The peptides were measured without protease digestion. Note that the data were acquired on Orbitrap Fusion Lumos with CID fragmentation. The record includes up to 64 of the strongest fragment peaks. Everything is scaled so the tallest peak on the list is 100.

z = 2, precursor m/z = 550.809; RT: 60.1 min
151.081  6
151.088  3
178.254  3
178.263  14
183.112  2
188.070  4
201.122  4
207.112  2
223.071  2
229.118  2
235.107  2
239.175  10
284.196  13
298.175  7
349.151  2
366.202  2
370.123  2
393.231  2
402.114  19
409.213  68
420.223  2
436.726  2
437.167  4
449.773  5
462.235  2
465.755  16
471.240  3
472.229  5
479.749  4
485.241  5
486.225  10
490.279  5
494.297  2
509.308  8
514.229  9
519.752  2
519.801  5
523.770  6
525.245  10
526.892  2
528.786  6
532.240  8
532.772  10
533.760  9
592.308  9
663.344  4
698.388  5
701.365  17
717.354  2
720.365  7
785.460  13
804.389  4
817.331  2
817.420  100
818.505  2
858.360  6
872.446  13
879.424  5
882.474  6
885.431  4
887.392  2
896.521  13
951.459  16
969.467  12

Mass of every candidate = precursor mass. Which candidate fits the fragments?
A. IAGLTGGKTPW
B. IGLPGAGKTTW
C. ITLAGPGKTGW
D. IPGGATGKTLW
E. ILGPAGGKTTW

Choice B, IGLPGAGKTTW. Ion matches (b and y): 1 for A, 9 for B, 1 for C, 1 for D and 7 for E.

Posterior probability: 0.99
Interpreted peaks: 284.196 is b3+, 409.213 is y8++, 465.755 is y9++, 509.308 is b6+, 592.308 is y5+, 663.344 is y6+, 720.365 is y7+, 817.420 is y8+, 896.521 is b10+